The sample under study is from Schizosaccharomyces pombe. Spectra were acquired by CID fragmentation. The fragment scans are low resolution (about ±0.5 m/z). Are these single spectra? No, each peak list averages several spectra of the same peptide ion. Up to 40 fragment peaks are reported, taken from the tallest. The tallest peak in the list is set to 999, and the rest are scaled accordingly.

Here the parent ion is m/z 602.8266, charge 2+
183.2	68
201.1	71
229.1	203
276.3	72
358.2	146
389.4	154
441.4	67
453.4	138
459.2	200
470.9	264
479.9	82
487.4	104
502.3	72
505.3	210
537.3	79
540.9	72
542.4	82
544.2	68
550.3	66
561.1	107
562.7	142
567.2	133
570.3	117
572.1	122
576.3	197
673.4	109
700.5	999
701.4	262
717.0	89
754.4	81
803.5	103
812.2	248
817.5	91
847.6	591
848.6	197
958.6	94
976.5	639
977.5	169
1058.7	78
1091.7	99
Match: LDEFTPILEK
Confidence: almost certain, 98%
Modified residues: none
Elemental formula: C56H89N11O18
Share of listed intensity explained: 62%
Bond coverage: 8 of 9
Source protein: Structural maintenance of chromosomes protein 2 (cut14, P41003)
Protein positions: 806-815
Organism: Schizosaccharomyces pombe
Residues whose order the peaks leave open: T5-P6
Peak labels: a2 = 201.1, b2 = 229.1, y2 = 276.3, b3 = 358.2, y3 = 389.4, b4-H2O = 487.4, y4 = 502.3, b4 = 505.3, y9-H2O^2 = 537.3, y6 = 700.5, y6 isotope = 701.4, y7 = 847.6, y7 isotope = 848.6, y8-H2O = 958.6, y8 = 976.5, y8 isotope = 977.5, b9 = 1058.7, y9 = 1091.7